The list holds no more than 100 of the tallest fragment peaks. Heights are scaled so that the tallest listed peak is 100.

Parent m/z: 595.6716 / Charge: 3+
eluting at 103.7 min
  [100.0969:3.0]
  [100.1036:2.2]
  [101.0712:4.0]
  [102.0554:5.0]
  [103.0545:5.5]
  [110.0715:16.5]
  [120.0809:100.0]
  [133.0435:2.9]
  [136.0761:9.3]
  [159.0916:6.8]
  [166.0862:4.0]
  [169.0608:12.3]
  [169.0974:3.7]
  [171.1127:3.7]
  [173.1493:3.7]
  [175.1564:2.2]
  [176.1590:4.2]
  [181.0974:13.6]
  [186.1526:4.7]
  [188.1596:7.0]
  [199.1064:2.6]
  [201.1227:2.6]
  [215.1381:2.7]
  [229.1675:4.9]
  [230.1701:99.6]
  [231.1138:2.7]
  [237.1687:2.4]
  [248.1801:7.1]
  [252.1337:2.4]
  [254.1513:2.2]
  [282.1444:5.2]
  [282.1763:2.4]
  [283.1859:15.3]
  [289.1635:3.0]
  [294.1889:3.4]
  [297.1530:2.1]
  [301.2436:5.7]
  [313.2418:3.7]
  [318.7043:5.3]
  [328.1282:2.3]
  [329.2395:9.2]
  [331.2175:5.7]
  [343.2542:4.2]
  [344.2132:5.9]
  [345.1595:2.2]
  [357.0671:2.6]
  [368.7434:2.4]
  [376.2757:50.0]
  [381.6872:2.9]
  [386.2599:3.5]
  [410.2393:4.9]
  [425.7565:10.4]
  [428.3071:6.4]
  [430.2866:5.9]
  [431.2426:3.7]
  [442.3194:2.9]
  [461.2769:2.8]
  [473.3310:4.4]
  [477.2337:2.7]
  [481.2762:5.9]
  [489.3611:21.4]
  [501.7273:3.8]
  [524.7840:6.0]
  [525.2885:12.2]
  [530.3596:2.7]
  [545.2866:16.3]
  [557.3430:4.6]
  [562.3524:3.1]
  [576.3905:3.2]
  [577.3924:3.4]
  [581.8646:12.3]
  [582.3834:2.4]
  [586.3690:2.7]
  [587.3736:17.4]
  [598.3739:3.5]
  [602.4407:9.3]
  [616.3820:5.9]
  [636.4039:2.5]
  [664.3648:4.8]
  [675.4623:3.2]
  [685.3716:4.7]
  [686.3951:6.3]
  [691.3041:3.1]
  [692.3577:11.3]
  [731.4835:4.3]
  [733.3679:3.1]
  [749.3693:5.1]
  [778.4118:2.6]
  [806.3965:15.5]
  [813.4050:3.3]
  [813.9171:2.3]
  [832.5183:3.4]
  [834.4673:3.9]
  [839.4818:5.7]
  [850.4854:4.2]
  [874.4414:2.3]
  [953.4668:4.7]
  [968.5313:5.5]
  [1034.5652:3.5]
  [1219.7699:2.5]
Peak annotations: imm(F) (120.0809), tag ion (230.1701), y(1) (376.2757), y(2) (489.3611), b(3) (545.2866), b(5) (806.3965), b(4) (692.3577), y(3) (602.4407), b(1) (344.2132), imm(E) (102.0554), b(6) (953.4668), y(4) (731.4835), b(2) (431.2426), y(5) (832.5183)
Possible sequences:
#1 (tmt)-NSNFNFTELLK(tmt) (prob. 99%)
Error: +3.1 ppm; Explained intensity: 46%; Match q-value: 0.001; Residues the ladder does not order: none

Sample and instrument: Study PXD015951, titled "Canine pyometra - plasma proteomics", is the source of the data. Sample origin: Canis lupus familiaris. The sample: material: blood plasma. Protease for the digest: trypsin. MS/MS acquired on Q Exactive Plus.